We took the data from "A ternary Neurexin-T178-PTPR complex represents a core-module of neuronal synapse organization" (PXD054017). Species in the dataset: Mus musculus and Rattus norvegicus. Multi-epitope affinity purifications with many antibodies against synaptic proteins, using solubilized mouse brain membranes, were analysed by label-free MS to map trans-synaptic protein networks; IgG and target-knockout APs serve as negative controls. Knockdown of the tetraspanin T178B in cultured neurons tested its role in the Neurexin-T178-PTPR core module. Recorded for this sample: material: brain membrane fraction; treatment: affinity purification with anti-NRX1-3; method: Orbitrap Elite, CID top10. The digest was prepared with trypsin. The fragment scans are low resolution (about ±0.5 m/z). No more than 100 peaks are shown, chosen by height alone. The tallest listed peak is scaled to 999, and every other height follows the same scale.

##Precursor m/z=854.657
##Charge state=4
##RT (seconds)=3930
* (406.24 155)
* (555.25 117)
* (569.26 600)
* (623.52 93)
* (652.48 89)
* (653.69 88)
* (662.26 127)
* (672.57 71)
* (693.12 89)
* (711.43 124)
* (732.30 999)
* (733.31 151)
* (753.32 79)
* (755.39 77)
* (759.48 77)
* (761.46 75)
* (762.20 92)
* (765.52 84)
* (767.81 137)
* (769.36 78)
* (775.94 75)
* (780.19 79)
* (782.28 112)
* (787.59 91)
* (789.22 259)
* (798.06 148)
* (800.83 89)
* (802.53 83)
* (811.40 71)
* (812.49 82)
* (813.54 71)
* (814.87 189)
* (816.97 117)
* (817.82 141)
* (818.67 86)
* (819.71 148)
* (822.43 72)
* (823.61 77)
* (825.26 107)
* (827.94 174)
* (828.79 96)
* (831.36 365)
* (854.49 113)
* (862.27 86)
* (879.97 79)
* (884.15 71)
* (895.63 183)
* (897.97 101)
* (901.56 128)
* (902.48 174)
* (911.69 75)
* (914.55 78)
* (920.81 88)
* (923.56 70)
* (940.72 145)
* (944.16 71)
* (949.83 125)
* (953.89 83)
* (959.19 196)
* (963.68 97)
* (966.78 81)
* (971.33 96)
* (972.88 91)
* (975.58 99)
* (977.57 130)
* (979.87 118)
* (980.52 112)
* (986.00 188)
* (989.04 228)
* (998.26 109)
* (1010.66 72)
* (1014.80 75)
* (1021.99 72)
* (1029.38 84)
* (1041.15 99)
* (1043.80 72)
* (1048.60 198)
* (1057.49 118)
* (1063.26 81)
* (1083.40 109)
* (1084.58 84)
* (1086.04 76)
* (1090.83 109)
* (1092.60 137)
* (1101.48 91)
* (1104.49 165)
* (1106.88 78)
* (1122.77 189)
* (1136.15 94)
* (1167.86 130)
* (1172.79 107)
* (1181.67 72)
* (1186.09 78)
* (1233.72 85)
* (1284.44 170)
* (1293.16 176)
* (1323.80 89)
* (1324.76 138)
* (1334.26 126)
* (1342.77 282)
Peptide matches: {"ATLTVDKPSSTAYMQLSSLTSEDSAVYYC(cam)AR": "99%"}
Formula: C146H231N37O53S2; Matched intensity: 33%; Backbone bonds with an ion: 13 of 30
Peaks accounted for:
m/z 406.24: y3
m/z 569.26: y4
m/z 711.43: b7-H2O or y12 2+
m/z 732.30: y5
m/z 733.31: y5 13C
m/z 798.06: b15 2+
m/z 811.40: y14 2+
m/z 831.36: y6
m/z 897.97: b17 2+
m/z 902.48: y7
m/z 911.69: y16 2+
m/z 975.58: y17 2+
m/z 998.26: b19 2+
m/z 1041.15: y18 2+
m/z 1048.60: b20 2+
m/z 1104.49: y9
m/z 1122.77: y19 2+
m/z 1293.16: b25 2+
m/z 1342.77: b26 2+